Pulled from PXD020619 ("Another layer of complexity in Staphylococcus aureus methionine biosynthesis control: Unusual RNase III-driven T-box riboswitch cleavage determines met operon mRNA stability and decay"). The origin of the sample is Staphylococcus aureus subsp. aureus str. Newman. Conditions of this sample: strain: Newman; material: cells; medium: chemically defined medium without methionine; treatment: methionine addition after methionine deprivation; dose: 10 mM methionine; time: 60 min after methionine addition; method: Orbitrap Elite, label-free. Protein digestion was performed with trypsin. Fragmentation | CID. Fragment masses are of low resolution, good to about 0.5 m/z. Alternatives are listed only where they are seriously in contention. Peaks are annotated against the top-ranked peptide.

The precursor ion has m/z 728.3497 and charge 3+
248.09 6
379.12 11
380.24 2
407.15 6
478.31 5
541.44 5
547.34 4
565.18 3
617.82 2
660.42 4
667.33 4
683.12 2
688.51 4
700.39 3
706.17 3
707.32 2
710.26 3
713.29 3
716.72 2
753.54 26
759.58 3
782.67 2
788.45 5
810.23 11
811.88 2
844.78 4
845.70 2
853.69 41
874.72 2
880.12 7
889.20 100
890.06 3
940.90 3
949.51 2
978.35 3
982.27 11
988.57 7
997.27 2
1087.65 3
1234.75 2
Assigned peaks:
  407.15 b2
  478.31 b3
  541.44 y5
  547.34 b4-H2O
  660.42 b5-H2O
  667.33 y12++
  688.51 y6
  753.54 y14++
  759.58 y7
  810.23 y15++
  853.69 y16++
  880.12 y17-H2O++
  889.20 y17++
  949.51 b8
  982.27 y18++
  988.57 y9
  1087.65 y10
  1234.75 y11
Possible peptides:
- (cam)-YWASLGDVFVNDAFGTAHR (prob. 85%)
Modified residues: carbamidomethylation on the N-terminus; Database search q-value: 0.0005; From protein: Phosphoglycerate kinase (pgk, A6QF82); Residues: 138-156; Taxon: Staphylococcus aureus